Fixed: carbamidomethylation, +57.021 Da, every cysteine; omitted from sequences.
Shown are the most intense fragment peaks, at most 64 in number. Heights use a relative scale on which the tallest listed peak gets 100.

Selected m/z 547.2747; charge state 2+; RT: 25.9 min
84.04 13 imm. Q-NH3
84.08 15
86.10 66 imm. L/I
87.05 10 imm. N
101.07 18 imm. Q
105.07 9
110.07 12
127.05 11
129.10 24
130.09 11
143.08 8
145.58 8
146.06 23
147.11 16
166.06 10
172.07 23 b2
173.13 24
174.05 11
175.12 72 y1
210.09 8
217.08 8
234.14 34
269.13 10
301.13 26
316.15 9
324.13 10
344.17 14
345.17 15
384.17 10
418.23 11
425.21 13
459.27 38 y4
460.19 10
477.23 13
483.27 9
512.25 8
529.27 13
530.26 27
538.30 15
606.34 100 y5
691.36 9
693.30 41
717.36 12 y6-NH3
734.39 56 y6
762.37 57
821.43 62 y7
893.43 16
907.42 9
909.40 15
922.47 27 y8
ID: GNTSQFGNLR - 0.99
Mods: none
Formula: C45H72N16O16
Calculated mass: 1092.5312 Da
Error: +3.3 ppm
Explained intensity: 46%
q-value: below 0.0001
Protein match: DnaJ protein, putative (TGME49_258390, A0A125YTQ1)
Location: 352-361
Order not fixed by the main ion series: G1-N2, G7-L9

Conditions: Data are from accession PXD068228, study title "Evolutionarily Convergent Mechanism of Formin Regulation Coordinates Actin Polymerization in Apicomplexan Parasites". Sampled organism(s): Toxoplasma gondii ME49. Protease used: trypsin. Recorded on Orbitrap Eclipse.